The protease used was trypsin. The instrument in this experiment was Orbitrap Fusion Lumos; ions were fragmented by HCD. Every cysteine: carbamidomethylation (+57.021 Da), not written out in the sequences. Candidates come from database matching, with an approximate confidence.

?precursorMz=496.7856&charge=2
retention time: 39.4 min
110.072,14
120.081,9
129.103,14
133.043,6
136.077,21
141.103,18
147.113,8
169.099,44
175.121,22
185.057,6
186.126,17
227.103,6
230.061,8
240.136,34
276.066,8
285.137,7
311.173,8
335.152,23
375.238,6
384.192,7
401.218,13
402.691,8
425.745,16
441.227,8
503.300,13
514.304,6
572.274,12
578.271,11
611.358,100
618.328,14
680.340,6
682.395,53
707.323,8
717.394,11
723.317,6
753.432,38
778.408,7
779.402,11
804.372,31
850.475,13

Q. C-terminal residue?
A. Arginine [R].

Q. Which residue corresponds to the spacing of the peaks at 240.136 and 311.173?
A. The gap amounts to 71.037; the matching residue is alanine (A) at residue mass 71.037.

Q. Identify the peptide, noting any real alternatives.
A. AAPAAPLPER, probability 0.99

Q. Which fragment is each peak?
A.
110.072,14 [unknown]
120.081,9 [unknown]
129.103,14 [unknown]
133.043,6 [unknown]
136.077,21 [unknown]
141.103,18 [int(AP-CO)]
147.113,8 [unknown]
169.099,44 [int(AP)]
175.121,22 [y1]
185.057,6 [unknown]
186.126,17 [unknown]
227.103,6 [int(PE)]
230.061,8 [unknown]
240.136,34 [b3]
276.066,8 [unknown]
285.137,7 [unknown]
311.173,8 [b4]
335.152,23 [unknown]
375.238,6 [unknown]
384.192,7 [y3-NH3]
401.218,13 [y3]
402.691,8 [unknown]
425.745,16 [y8++]
441.227,8 [unknown]
503.300,13 [unknown]
514.304,6 [y4]
572.274,12 [unknown]
578.271,11 [unknown]
611.358,100 [y5]
618.328,14 [unknown]
680.340,6 [unknown]
682.395,53 [y6]
707.323,8 [unknown]
717.394,11 [unknown]
723.317,6 [unknown]
753.432,38 [y7]
778.408,7 [unknown]
779.402,11 [unknown]
804.372,31 [unknown]
850.475,13 [unknown]